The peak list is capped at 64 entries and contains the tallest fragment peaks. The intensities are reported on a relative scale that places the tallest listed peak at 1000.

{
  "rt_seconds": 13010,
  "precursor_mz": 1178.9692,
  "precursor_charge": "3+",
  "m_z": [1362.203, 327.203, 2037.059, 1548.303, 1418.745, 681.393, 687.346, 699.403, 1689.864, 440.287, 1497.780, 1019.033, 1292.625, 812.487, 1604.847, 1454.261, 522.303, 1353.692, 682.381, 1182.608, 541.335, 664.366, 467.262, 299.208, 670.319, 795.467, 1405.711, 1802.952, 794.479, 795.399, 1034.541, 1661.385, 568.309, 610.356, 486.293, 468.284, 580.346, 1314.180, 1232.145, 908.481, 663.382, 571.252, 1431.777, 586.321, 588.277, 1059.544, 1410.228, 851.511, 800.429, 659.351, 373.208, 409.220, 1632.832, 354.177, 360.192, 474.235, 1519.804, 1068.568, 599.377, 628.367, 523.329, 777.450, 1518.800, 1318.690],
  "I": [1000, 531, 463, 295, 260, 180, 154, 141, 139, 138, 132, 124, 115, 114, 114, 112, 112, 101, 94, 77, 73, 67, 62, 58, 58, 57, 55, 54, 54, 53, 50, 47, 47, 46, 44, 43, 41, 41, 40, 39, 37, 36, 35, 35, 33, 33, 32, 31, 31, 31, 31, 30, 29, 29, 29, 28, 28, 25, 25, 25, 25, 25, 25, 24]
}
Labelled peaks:
mz,ion
409.220,y3
522.303,y4
795.399,y7
908.481,y8
1292.625,y11
1405.711,y12
1518.800,y13
1632.832,y14
1689.864,y15
1802.952,y16
2037.059,y18
1019.033,y18++
1068.568,y19++
1182.608,y21++
1232.145,y22++
1362.203,y24++
1418.745,y25++
1454.261,y26++
1497.780,y27++
1548.303,y28++
1604.847,y29++
1661.385,y30++
327.203,b3
440.287,b4
541.335,b5
628.367,b6
699.403,b7
812.487,b8
1353.692,y24-NH3++
1410.228,y25-NH3++
523.329,b5-H2O
610.356,b6-H2O
681.393,b7-H2O
682.381,b7-NH3
794.479,b8-H2O
795.467,b8-NH3
299.208,a3
360.192,internal PYV
373.208,internal ITSA
474.235,internal PYVN
588.277,internal PYVNN
687.346,internal PYVNNV
1519.804,y13 isotope
Hits:
  NVLITSALPYVNNVPHLGNIIGC[Nethylmaleimide]VLSADIYAR (high)
Calculated monoisotopic mass: 3533.8705 Da | Precursor error: +4.3 ppm | Intensity explained: 87% | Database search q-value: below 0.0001 | Organism: Drosophila melanogaster | Order not fixed by the main ion series: N1-V2, P9-Y10, P15-H16, G22-V24, S26-D28, Y30-R32

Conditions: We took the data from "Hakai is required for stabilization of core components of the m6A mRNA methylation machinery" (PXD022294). The sample under study is from Drosophila melanogaster. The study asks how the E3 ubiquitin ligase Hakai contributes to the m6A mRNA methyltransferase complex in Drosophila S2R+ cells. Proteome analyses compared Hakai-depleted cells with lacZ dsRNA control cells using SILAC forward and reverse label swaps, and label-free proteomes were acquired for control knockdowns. For digestion, trypsin was used. These are HCD spectra acquired on Q Exactive Plus.